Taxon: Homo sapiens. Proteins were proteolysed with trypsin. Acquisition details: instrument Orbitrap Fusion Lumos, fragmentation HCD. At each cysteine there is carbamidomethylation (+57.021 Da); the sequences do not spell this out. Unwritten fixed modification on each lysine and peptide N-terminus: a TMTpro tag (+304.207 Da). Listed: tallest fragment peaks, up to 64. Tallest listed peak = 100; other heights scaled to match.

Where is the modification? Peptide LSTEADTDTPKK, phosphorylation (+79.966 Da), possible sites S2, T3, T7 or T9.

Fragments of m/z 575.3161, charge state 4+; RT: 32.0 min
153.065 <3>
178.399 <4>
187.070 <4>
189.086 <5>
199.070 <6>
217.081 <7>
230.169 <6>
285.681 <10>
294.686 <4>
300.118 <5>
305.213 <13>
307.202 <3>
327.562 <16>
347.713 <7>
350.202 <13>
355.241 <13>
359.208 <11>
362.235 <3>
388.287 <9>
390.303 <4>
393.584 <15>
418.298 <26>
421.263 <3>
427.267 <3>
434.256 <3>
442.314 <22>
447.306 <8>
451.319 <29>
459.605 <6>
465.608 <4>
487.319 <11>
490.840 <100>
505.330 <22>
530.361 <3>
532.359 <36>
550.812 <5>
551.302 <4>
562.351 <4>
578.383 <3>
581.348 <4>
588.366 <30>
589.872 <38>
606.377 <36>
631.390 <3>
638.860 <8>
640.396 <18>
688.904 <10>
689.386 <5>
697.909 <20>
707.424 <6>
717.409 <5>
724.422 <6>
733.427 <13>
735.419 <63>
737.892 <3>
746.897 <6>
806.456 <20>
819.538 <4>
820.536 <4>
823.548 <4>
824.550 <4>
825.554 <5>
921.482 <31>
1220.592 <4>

The modification is placed on T9, which gives LSTEADTDT[Phospho]PKK. Fits T9, not T7: y(4)²⁺ at 581.348 and y(5)²⁺ at 638.860. Modification at T9 explains b(3) at 606.377, b(4) at 735.419 and b(6) at 921.482; modification at T3 does not. Judged by b(3) at 606.377, b(4) at 735.419 and b(6) at 921.482, the fit is to T9 and not to S2.

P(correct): 0.99
What each peak is: 187.070 = AD internal, 189.086 = ST internal, 199.070 = DT-H2O internal, 217.081 = DT internal, 305.213 = cleaved tag, 327.562 = y(3)³⁺, 390.303 = a(1), 418.298 = b(1), 442.314 = y(2)²⁺, 451.319 = y(1), 487.319 = b(2)-H2O, 490.840 = y(3)²⁺, 505.330 = b(2), 530.361 = PK internal, 532.359 = y(4)-H3PO4²⁺, 578.383 = a(3), 581.348 = y(4)²⁺, 588.366 = b(3)-H2O, 589.872 = y(5)-H3PO4²⁺, 606.377 = b(3), 638.860 = y(5)²⁺, 640.396 = y(6)-H3PO4²⁺, 689.386 = y(6)²⁺, 697.909 = y(7)-H3PO4²⁺, 707.424 = a(4), 717.409 = b(4)-H2O, 733.427 = y(8)-H3PO4²⁺, 735.419 = b(4), 737.892 = y(7)-H2O²⁺, 746.897 = y(7)²⁺, 806.456 = b(5), 921.482 = b(6), 1220.592 = b(9)-H3PO4